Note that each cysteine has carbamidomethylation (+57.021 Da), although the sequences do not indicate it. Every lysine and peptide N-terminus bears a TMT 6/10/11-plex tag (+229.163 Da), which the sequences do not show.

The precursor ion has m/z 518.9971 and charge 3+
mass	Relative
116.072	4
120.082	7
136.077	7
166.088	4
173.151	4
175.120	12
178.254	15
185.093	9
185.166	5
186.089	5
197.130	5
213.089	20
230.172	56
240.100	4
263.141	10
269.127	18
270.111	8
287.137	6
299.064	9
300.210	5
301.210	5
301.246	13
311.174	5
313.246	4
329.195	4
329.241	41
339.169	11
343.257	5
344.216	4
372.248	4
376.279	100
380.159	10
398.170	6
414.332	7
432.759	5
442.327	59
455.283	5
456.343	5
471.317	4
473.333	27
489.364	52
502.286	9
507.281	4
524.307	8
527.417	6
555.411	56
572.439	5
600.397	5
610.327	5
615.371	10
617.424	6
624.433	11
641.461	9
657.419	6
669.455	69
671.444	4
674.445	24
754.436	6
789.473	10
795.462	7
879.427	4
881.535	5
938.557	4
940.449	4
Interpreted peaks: {"int(PD-CO)": 185.093, "int(GQ)": 186.089, "int(PD)": 213.089, "tag ion": 230.172, "int(PDG)": 270.111, "a1": 301.246, "b1": 329.241, "y1": 376.279, "int(PDGQ)": 398.170, "a2": 414.332, "b2": 442.327, "y2": 489.364, "a3": 527.417, "b3": 555.411, "y3-NH3": 600.397, "y3": 617.424, "a4": 641.461, "y4-NH3": 657.419, "b4": 669.455, "y4": 674.445, "y5": 789.473, "b6": 881.535, "b7": 938.557}
Shortlist:
1. VILNPDGQIK, probability 0.99
Chemical formula: C65[13C]8H125N15[15N]2O19
Error: +9.5 ppm
Bond coverage: 9 of 9
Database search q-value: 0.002
Protein: Efflux transporter, RND family, MFP subunit (Dhaf_1550, B8FP75)
Species: Desulfitobacterium hafniense

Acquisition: Origin (species): Desulfitobacterium hafniense DCB-2. Recorded for this sample: strain: DCB-2; material: cells; extract: OFF-Gel peptide fraction; fraction: 06. Proteolysis: trypsin. Peptides were fragmented with HCD and the spectra were recorded on Orbitrap Fusion Lumos.